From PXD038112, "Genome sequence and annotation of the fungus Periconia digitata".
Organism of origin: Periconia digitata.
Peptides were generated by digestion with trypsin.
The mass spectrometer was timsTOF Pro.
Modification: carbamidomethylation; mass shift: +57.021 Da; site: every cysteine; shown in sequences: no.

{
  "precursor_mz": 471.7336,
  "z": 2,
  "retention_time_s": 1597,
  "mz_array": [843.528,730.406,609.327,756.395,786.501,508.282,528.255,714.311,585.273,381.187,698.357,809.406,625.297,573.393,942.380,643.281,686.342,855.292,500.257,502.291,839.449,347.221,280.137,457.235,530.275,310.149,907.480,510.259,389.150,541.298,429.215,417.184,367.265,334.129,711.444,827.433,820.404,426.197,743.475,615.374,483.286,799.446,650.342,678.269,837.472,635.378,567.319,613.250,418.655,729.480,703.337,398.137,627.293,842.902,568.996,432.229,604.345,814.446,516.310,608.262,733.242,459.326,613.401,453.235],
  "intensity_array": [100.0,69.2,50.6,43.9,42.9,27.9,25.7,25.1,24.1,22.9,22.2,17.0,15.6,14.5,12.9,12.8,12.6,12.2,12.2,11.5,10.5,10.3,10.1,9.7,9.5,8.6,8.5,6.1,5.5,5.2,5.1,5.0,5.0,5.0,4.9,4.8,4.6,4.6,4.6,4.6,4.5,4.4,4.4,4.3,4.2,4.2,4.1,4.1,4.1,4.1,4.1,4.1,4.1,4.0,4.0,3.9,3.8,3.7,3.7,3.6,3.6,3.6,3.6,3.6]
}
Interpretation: DAFTAHAPL (almost certain, 99%)
Modified residues: none | Error: -8.5 ppm | Termini: one end was not made by the enzyme | Residues whose order the peaks leave open: A5-H6, P8-L9
Labelled peaks: 280.137 = int AHA, 310.149 = int TAH, 508.282 = y(5)+, 609.327 = y(6)+, 643.281 = b(6)+, 714.311 = b(7)+, 756.395 = y(7)+, 827.433 = y(8)+